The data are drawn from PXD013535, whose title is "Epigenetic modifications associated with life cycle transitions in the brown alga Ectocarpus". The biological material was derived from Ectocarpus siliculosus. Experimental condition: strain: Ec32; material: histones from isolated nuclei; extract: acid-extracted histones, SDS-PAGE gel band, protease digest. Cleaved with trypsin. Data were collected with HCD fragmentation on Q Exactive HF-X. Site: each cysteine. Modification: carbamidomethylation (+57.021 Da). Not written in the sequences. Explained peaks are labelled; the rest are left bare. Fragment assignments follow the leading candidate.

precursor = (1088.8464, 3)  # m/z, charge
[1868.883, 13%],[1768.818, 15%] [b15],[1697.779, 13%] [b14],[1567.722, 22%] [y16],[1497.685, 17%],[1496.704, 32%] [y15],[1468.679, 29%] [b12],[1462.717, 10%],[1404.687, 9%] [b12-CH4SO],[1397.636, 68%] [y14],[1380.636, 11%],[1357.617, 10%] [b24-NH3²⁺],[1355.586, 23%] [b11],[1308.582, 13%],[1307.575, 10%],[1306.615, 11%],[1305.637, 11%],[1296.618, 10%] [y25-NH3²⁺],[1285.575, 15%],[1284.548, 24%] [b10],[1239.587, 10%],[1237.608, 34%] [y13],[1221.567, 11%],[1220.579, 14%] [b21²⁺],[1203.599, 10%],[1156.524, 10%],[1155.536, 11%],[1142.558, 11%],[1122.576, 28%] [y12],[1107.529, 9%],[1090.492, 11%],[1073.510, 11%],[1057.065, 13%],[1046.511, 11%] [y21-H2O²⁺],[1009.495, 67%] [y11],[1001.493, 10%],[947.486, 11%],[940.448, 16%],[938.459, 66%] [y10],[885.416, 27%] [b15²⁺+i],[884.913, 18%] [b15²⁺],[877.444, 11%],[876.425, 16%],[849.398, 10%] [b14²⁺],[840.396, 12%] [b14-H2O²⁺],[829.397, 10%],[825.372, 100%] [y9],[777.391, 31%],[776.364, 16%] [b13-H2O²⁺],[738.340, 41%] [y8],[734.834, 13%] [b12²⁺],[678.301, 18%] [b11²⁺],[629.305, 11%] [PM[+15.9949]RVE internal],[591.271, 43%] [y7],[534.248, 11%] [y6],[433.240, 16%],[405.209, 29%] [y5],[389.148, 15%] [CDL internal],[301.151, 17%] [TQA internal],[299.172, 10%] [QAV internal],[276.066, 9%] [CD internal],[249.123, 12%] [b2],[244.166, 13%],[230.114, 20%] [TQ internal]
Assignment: FTYDEPM[+15.9949]RVEALTQAVCDLALSFGEGGGSK
Confidence: 99%
Bonds covered: 16 of 29
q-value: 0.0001
Protein match: Proteasome subunit alpha type (Esi_0071_0020, D7G614)
Protein positions: 101-130
Taxon: Ectocarpus siliculosus
Precursor neutral mass: 3263.517 Da
Residues the ladder does not order: F1-T2, Y3-E10, T13-Q14, G26-K30